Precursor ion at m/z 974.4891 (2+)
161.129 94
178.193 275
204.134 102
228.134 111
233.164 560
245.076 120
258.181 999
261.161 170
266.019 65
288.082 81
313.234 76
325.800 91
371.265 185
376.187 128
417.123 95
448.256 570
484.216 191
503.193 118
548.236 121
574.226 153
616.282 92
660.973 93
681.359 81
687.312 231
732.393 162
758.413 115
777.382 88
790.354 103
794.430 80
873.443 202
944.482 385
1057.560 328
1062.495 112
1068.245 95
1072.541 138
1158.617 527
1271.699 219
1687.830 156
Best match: FLDGDELTLADC[Propionamide]NLLPK
Assignment confidence: 0.70
Other contenders: none found
Explained peaks:
m/z 228.13: NL internal
m/z 233.16: a_2
m/z 245.08: DE internal
m/z 261.16: b_2
m/z 288.08: DGD internal
m/z 376.19: b_3
m/z 417.12: DGDE internal
m/z 548.24: b_5
m/z 758.41: y_6
m/z 790.35: b_7
m/z 873.44: y_7
m/z 944.48: y_8
m/z 1057.56: y_9
m/z 1158.62: y_10
m/z 1271.70: y_11
m/z 1687.83: y_15

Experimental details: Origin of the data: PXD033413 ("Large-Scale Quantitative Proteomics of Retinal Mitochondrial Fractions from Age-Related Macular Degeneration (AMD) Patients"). The sample is from Homo sapiens. The peptides result from digestion with trypsin. Instrument for these spectra: Orbitrap Fusion Lumos.